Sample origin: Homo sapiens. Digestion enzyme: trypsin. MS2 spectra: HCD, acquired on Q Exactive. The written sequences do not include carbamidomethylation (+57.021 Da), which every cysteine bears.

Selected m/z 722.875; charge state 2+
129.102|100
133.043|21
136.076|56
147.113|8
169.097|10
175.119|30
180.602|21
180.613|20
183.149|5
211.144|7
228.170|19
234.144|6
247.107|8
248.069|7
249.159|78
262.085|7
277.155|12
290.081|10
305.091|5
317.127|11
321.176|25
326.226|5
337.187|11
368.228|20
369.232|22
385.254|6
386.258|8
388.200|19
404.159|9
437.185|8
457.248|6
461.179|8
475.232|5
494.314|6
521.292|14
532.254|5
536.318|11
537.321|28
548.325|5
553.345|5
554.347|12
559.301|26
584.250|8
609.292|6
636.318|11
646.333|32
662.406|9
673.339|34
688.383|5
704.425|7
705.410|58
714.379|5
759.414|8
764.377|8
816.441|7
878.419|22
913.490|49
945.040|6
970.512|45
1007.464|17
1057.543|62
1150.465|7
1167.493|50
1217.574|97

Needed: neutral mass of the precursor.
Applying (m/z − 1.00728) × 2 yields 1443.735 Da.

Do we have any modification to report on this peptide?
No, there is none to report.

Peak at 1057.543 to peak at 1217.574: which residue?
A difference of 160.031 is observed; it matches cysteine (C) with carbamidomethylation, residue mass 160.031.

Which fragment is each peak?
y12+: 1217.574
y11+: 1057.543
y9+: 913.490
y10+: 970.512
y13++: 673.339
y6+: 646.333
y1+: 175.119
y5+: 559.301
imm C(cam): 133.043
b3+: 388.200
b2+: 228.170
y7+: 759.414
y8+: 816.441
b2-NH3+: 211.144
y9++: 457.248
y12++: 609.292
b5+: 532.254
b4+: 475.232
internal CSG: 305.091

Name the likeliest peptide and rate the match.
VKCSGPGLSPGMVR
Est. probability: 99%